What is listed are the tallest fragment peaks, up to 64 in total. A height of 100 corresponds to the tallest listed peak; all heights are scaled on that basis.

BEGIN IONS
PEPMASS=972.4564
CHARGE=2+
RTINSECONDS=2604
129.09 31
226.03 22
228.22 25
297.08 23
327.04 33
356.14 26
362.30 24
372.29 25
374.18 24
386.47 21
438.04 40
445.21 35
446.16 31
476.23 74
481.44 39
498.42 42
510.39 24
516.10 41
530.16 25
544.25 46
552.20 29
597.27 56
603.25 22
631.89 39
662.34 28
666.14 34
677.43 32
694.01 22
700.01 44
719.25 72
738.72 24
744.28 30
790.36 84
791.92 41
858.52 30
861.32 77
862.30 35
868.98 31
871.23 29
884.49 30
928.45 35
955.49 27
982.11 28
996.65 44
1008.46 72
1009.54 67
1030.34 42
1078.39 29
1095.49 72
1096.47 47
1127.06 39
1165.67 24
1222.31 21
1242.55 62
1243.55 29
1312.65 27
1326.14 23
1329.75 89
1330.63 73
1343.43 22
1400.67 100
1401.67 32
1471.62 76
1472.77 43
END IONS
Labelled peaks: 129.09 (y1-H2O); 226.03 (b3-H2O); 362.30 (y3); 445.21 (a5); 476.23 (y4); 544.25 (b6); 597.27 (b7-H2O); 662.34 (y6); 719.25 (y7); 790.36 (y8); 861.32 (y9); 862.30 (y9 iso1); 1008.46 (y10); 1078.39 (y11-NH3); 1095.49 (y11); 1096.47 (y11 iso1); 1242.55 (y12); 1243.55 (y12 iso1); 1312.65 (y13-NH3); 1329.75 (y13); 1330.63 (y13 iso1); 1400.67 (y14); 1401.67 (y14 iso1); 1471.62 (y15); 1472.77 (y15 iso1)
Best candidate: VSGTQAASFSFAAGADNSQK - 99%
PTMs: none | Molecular formula: C82H126N24O31 | Monoisotopic mass: 1942.9021 Da | Precursor mass error: -2.0 ppm | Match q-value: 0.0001 | Protein match: Nuclear pore complex protein Nup153 (ranbp2.L, A0A8J1MB46) | Organism: Xenopus laevis | Neutral mass: 1942.898 Da | Residues whose order the peaks leave open: V1-Q5, A15-D16, S18-K20

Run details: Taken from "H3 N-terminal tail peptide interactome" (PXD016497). The sample under study is from Xenopus laevis. The protease used was trypsin. Instrument: Orbitrap Fusion, HCD. Fragment tolerance: 0.5 m/z.